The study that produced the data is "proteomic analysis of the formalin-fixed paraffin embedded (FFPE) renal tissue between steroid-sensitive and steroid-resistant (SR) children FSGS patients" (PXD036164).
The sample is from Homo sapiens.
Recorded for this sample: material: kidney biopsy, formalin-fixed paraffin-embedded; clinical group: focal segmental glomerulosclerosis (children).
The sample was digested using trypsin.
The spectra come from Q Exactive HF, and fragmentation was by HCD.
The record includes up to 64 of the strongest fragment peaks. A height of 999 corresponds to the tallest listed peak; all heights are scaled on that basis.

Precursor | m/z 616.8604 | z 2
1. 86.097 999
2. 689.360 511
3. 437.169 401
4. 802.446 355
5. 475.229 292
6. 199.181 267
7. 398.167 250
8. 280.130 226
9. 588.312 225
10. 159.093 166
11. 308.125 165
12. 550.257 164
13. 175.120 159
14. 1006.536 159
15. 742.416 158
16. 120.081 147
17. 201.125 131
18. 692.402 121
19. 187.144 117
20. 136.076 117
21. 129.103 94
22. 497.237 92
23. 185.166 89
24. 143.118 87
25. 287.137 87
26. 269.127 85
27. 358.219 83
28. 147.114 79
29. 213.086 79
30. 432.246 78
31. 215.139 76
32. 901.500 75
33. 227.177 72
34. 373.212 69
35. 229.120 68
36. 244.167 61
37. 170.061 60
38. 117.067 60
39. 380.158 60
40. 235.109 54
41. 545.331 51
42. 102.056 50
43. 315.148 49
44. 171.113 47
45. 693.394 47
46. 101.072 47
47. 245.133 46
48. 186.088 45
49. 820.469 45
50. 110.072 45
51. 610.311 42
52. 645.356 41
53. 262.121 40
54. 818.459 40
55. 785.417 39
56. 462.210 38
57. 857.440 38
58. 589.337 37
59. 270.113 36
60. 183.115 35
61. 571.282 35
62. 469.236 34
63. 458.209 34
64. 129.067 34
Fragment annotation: 147.114 y1+, 432.246 y3+, 545.331 y4+, 692.402 y5+, 820.469 y6+, 1006.536 y7+, 227.177 b2+, 129.103 y1-H2O+, 802.446 y6-H2O+, 199.181 a2+, 86.097 immonium L/I, 101.072 immonium Q, 102.056 immonium E, 120.081 immonium F, 159.093 immonium W
Top hit: IIWQFIK[+27.9949]EK, probability 90%
Modified residues: formylation on K7 | Calculated mass: 1231.6965 Da | Mass error: +7.9 ppm | Taxon: Homo sapiens | Measured neutral mass: 1231.706 Da